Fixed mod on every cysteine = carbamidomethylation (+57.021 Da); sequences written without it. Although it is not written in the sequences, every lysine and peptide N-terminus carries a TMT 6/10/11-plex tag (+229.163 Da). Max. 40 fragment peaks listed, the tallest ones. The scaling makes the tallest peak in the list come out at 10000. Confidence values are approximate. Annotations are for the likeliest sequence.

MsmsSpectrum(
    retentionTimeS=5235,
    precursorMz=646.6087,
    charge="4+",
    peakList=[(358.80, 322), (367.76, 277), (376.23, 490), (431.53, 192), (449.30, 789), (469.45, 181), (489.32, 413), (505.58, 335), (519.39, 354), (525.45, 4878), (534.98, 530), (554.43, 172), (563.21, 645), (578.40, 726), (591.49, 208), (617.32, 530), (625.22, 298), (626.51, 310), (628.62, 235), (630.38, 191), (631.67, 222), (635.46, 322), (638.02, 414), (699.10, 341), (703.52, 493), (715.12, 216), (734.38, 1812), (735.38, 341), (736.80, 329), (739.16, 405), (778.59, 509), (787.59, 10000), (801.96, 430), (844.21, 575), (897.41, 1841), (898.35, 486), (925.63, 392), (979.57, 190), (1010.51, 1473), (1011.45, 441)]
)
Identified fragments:
* 376.23 = y_1+ +K
* 489.32 = y_2+ +L
* 626.51 = y_3+ +H
* 578.40 = y_8++
* 703.52 = y_10++ +LH
* 739.16 = y_11++ +A
* 787.59 = y_12++ +P
* 525.45 = y_12+++
* 844.21 = y_13++ +I
* 925.63 = y_14++ +Y
* 734.38 = b_5+
* 897.41 = b_6+ +Y
* 1010.51 = b_7+ +I
* 801.96 = b_13++
* 735.38 = b_5+ 13C
* 898.35 = b_6+ 13C
* 1011.45 = b_7+ 13C
Peptide matches:
* SACSVYIPALHSSVQQHLK, 0.99
Modifications: only the fixed ones | Chemical formula: C109[13C]8H189N29[15N]2O32S | Theoretical neutral mass: 2582.4045 Da | Mass error: +0.5 ppm | Share of listed intensity explained: 77% | Protein: DBIRD complex subunit ZNF326 (ZNF326, Q5BKZ1) | Precursor neutral mass: 2582.406 Da | Termini: one end was not made by the enzyme | Order not shown by the fragments: S1-V5, L10-H11, V14-Q16

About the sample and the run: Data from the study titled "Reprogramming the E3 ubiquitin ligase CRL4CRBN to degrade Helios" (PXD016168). Organism(s): Homo sapiens. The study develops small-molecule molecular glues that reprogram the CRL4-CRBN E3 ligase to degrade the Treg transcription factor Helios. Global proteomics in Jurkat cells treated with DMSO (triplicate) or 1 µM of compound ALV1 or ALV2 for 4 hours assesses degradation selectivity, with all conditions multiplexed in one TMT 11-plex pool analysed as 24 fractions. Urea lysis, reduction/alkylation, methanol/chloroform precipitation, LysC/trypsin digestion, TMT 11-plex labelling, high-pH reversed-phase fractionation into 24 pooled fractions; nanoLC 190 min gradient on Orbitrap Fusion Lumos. Digestion protease: trypsin. The peptide ions were fragmented by CID; the mass spectrometer was Orbitrap Fusion Lumos. Fragment tolerance: 0.5 m/z.